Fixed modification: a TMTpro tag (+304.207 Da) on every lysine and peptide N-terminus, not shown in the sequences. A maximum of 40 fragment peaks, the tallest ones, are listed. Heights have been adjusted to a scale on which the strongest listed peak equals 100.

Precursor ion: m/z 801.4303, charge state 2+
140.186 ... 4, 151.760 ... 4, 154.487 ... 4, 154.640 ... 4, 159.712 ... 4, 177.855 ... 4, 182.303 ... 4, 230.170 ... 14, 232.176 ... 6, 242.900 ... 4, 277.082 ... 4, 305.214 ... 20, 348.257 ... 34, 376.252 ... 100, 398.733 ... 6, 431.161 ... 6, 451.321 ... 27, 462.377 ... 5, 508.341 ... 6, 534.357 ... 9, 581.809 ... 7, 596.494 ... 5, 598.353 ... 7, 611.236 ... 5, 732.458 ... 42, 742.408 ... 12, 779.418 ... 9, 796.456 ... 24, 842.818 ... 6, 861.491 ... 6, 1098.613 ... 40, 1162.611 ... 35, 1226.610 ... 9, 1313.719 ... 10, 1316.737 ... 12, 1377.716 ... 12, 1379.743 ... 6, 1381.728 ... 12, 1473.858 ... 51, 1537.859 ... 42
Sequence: APGM(ox)EPTM(ox)K
Confidence in the match: 0.98
Chemical formula: C56[13C]14H118N12[15N]4O21S2; Error: +0.7 ppm; Intensity explained: 53%; Cleavages seen: 4 of 8; Source protein: CCR4-NOT transcription complex subunit 2 (Cnot2, Q8C5L3); Taxon: Mus musculus; Observed mass: 1600.846 Da
Marked peaks: 305.214 cleaved tag, 348.257 a1, 376.252 b1, 398.733 y4^2, 431.161 PGM(ox)E internal, 451.321 y1, 534.357 y2-64, 598.353 y2, 732.458 y4-64, 742.408 b5-64, 796.456 y4, 1162.611 y8-64, 1226.610 y8

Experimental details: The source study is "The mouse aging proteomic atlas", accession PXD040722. Material from Mus musculus was analysed. Recorded for this sample: strain: C57BL/6J; genotype: wild type; mixed in run: ages 6, 15, 24 and 30 months. Digest: trypsin. The instrument used was Orbitrap Fusion Lumos.